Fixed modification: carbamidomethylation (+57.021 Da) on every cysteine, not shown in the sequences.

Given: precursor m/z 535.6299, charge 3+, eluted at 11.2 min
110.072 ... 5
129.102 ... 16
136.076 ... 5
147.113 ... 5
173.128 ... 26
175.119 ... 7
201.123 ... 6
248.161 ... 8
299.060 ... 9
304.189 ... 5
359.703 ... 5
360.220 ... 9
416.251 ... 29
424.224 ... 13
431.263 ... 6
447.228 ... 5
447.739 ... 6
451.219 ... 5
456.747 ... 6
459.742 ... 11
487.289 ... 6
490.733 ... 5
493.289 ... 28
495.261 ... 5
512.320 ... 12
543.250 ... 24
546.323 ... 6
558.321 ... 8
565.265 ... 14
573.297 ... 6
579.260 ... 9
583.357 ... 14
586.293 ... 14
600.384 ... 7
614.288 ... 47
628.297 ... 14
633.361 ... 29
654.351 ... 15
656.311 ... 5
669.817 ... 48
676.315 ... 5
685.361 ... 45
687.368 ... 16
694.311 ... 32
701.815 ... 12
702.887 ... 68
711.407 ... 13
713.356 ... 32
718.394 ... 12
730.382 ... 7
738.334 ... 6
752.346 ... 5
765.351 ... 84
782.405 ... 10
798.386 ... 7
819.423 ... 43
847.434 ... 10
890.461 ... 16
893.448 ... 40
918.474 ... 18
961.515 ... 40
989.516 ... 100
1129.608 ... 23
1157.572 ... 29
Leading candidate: SLPARPAPQEAAPATK
Est. probability: 0.99
Elemental formula: C70H117N21O22 | Mass error: -0.2 ppm | Intensity explained: 18% | Cleavages seen: 9 of 15 | Residues the ladder does not order: S1-L2, A4-A7, P8-Q9, P13-A14
Marked peaks: {"129.102": "y1-H2O", "147.113": "y1", "173.128": "a2", "201.123": "b2", "248.161": "y2", "416.251": "y4", "447.739": "y9-H2O^2", "456.747": "y9^2", "487.289": "y5", "558.321": "y6", "654.351": "y13^2", "687.368": "y7", "702.887": "y14^2"}
Probably co-isolated: GRAEEAVKAENFER/3 at m/z 535.94, with y1 175.119, b5 543.250, b6 614.288, y5 694.311, b7 713.356, y6 765.351, y7 893.448

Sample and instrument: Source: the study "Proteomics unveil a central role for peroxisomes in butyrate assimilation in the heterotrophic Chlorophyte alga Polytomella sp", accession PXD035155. The biological source of the sample is Polytomella sp. SAG 198.80. Proteins were proteolysed with trypsin. The instrument was Q Exactive HF.